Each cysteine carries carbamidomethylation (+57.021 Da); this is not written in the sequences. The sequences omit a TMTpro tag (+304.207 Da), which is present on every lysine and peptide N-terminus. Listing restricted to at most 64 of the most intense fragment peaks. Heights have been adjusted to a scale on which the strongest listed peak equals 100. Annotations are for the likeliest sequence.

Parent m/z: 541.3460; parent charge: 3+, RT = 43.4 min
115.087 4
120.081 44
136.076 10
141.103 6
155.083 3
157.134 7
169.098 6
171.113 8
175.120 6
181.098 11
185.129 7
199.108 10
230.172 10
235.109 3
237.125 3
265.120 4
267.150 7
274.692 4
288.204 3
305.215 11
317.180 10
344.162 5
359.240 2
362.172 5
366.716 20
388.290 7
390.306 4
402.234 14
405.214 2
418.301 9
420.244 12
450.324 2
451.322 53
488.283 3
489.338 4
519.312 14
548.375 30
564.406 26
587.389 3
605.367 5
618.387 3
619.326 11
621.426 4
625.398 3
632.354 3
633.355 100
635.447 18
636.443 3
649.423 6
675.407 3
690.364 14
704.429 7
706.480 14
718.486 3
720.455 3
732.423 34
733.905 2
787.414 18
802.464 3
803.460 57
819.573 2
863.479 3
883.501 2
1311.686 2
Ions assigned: 157.134 is AI-CO internal, 171.113 is VA internal, 185.129 is AI internal, 305.215 is cleaved tag, 420.244 is b1, 451.322 is y1, 519.312 is b2, 564.406 is y2, 605.367 is a3, 633.355 is b3, 635.447 is y3, 704.429 is a4, 706.480 is y4, 732.423 is b4, 803.460 is b5, 819.573 is y5
Top candidate: DVNVAIAAIK
Estimated probability: 0.99
Close rivals: n/a
Modified residues: only the fixed ones; Monoisotopic mass: 1621.0060 Da; Protein match: Tubulin alpha-8 chain (Tuba8, Q9JJZ2); Species: Mus musculus; Observed mass: 1621.016 Da

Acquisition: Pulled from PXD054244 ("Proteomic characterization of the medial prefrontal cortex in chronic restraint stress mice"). The sample is from Mus musculus. Sample details: material: medial prefrontal cortex. The peptides come from proteins digested with trypsin. The mass spectrometer was Orbitrap Fusion Lumos.